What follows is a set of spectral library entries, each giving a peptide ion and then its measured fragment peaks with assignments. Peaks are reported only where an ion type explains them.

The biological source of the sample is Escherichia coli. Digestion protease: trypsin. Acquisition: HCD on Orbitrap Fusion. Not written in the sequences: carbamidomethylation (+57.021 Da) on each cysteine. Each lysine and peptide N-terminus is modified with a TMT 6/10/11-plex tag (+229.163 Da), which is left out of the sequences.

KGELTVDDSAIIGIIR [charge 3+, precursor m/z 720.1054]
1. 175.119 (46%) y1
2. 271.176 (16%) y2-NH3
3. 284.197 (9%) int. IIG
4. 322.735 (6%) b2²⁺
5. 387.256 (100%) b3²⁺
6. 443.798 (43%) b4²⁺
7. 458.308 (23%) y4
8. 485.316 (15%) b5-H2O²⁺
9. 494.322 (74%) b5²⁺
10. 543.856 (22%) b6²⁺
11. 571.392 (31%) y5
12. 601.369 (66%) b7²⁺
13. 658.883 (72%) b8²⁺
14. 684.476 (19%) y6
15. 693.393 (17%) y13²⁺
16. 702.399 (42%) b9²⁺
17. 702.900 (51%) b9²⁺ M+1
18. 714.100 (13%) precursor-H2O³⁺
19. 714.434 (52%) precursor-NH3³⁺
20. 728.912 (22%) b10-H2O²⁺
21. 729.413 (24%) b10-H2O²⁺ M+1
22. 737.917 (73%) b10²⁺
23. 738.418 (79%) b10²⁺ M+1
24. 755.513 (16%) y7
25. 773.504 (11%) b3
26. 794.459 (36%) b11²⁺
27. 794.960 (44%) b11²⁺ M+1
28. 842.544 (59%) y8
29. 879.511 (11%) b13²⁺
30. 957.571 (38%) y9
31. 1072.597 (47%) y10
32. 1171.666 (21%) y11
33. 1272.714 (19%) y12
34. 1273.716 (19%) y12 M+1
35. 1385.794 (7%) y13
36. 1386.799 (12%) y13 M+1
Match confidence: 99%

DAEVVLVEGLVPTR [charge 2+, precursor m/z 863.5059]
1. 158.092 (5%) y1-NH3
2. 171.113 (6%) int. GL
3. 175.119 (36%) y1
4. 199.107 (8%) int. PT
5. 213.160 (5%) int. VL
6. 229.118 (5%) int. EV
7. 259.140 (10%) y2-NH3
8. 286.140 (9%) int. VEG
9. 300.155 (10%) int. AEV
10. 345.203 (68%) b1
11. 356.193 (53%) y3-NH3
12. 373.219 (43%) y3
13. 388.246 (18%) a2
14. 399.224 (13%) int. AEVV
15. 416.240 (26%) b2
16. 455.261 (6%) y4-NH3
17. 472.288 (10%) y4
18. 517.288 (24%) a3
19. 545.283 (100%) b3
20. 642.393 (68%) y6
21. 644.351 (78%) b4
22. 715.425 (7%) a5
23. 743.420 (98%) b5
24. 771.436 (21%) y7
25. 854.499 (15%) precursor-H2O²⁺
26. 856.503 (79%) b6
27. 870.503 (25%) y8
28. 955.571 (33%) b7
29. 983.588 (39%) y9
30. 1082.655 (47%) y10
31. 1084.614 (22%) b8
32. 1141.635 (36%) b9
33. 1181.724 (40%) y11
34. 1226.725 (6%) a10
35. 1254.719 (13%) b10
36. 1310.766 (22%) y12
37. 1353.787 (8%) b11
38. 1381.803 (59%) y13
Match confidence: 99%

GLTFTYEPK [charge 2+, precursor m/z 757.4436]
1. 136.076 (2%) imm. Y
2. 249.123 (1%) int. TF
3. 259.203 (3%) a1
4. 287.198 (15%) b1
5. 372.287 (15%) a2
6. 376.282 (10%) y1
7. 400.282 (20%) b2
8. 473.335 (100%) y2
9. 483.319 (3%) b3-H2O
10. 501.330 (21%) b3
11. 584.367 (7%) y3-H2O
12. 602.378 (10%) y3
13. 620.403 (7%) a4
14. 630.388 (3%) b4-H2O
15. 648.398 (16%) b4
16. 721.451 (5%) a5
17. 731.435 (5%) b5-H2O
18. 748.438 (12%) precursor-H2O²⁺
19. 749.445 (23%) b5
20. 765.440 (11%) y4
21. 848.478 (1%) y5-H2O
22. 866.489 (12%) y5
23. 884.514 (8%) a6
24. 894.498 (7%) b6-H2O
25. 912.508 (19%) b6
26. 995.545 (1%) y6-H2O
27. 1013.556 (22%) y6
28. 1023.540 (2%) b7-H2O
29. 1041.551 (49%) b7
30. 1114.603 (9%) y7
31. 1138.605 (1%) b8
32. 1227.687 (2%) y8
Match confidence: 99%

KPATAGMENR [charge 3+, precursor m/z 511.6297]
1. 141.102 (3%) int. PA-CO
2. 158.092 (6%) y1-NH3
3. 169.097 (4%) int. PA
4. 175.119 (24%) y1
5. 270.145 (4%) int. PAT
6. 272.135 (14%) y2-NH3
7. 289.162 (50%) y2
8. 294.224 (50%) b1²⁺
9. 342.750 (5%) b2²⁺
10. 378.269 (14%) b3²⁺
11. 428.793 (19%) b4²⁺
12. 464.311 (18%) b5²⁺
13. 492.822 (76%) b6²⁺
14. 505.626 (11%) precursor-H2O³⁺
15. 505.955 (18%) precursor-NH3³⁺
16. 558.342 (37%) b7²⁺
17. 559.446 (7%) a1
18. 587.441 (18%) b1
19. 606.267 (15%) y5
20. 622.864 (47%) b8²⁺
21. 677.304 (14%) y6
22. 679.884 (8%) b9²⁺
23. 778.351 (19%) y7
24. 849.388 (12%) y8
25. 929.416 (9%) y9-NH3
26. 946.440 (100%) y9
27. 984.636 (5%) b6
Match confidence: 99%